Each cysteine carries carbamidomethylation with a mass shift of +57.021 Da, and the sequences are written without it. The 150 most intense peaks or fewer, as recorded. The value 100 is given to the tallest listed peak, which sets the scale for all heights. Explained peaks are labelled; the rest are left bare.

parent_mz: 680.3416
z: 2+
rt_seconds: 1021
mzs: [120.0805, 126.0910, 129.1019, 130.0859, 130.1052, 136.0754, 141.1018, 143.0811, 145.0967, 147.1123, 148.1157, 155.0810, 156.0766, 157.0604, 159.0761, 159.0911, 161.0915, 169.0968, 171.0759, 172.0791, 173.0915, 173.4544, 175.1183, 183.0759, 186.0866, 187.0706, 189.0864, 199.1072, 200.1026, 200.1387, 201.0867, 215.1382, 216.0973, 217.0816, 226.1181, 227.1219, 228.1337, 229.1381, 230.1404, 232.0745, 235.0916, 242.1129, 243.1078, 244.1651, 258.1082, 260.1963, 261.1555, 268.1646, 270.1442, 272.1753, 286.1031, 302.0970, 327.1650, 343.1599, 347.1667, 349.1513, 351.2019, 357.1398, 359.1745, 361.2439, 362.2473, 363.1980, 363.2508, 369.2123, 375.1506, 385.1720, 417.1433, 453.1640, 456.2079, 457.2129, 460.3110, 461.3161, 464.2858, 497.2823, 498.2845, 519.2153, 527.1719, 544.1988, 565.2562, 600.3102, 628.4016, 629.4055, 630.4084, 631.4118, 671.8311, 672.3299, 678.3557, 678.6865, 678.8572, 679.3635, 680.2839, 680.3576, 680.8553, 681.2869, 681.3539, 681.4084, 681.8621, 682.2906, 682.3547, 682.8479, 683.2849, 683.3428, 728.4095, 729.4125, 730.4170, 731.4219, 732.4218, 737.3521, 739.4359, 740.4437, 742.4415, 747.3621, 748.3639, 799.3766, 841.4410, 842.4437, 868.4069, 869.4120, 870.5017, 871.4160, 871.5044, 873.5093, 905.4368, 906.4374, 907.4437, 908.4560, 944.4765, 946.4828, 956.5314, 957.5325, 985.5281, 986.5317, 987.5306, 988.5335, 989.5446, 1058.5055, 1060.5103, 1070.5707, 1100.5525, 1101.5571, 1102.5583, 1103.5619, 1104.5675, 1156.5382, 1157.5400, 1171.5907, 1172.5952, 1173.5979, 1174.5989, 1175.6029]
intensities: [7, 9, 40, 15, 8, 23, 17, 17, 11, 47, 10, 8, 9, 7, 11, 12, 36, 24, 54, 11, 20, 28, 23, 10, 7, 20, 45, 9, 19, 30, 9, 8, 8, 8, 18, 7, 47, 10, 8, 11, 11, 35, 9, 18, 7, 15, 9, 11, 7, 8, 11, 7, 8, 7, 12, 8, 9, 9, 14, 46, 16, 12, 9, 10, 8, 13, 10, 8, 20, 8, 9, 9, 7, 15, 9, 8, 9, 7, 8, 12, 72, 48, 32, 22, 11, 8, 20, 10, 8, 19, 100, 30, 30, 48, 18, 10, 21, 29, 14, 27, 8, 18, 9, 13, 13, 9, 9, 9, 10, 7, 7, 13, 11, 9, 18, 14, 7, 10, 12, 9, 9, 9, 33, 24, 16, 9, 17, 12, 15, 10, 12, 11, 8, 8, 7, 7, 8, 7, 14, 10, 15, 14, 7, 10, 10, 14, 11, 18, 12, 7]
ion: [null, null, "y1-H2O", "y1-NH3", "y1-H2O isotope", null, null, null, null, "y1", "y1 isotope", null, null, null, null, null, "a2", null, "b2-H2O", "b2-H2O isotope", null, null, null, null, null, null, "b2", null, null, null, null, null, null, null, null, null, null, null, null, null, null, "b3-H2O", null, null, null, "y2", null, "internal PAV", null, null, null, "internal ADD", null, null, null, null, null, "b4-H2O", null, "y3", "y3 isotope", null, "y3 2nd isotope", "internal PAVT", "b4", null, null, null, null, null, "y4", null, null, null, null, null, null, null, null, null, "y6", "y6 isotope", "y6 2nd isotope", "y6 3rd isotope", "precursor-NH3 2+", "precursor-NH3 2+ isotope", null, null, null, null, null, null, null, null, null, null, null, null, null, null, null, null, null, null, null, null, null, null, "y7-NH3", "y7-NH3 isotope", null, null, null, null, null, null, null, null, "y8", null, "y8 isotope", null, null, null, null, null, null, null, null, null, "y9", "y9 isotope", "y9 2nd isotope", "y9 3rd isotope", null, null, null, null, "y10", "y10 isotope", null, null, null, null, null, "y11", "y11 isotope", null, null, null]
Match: STADDNQPAVTIK
P(correct): 0.99
PTMs: none
Formula: C56H94N16O23
Calculated monoisotopic mass: 1358.6678 Da
Explained intensity: 32%
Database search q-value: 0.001
Observed mass: 1358.669 Da
Termini: one end was not made by the enzyme

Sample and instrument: The digesting enzyme was trypsin. Fragmentation by HCD; spectra measured on Orbitrap Fusion.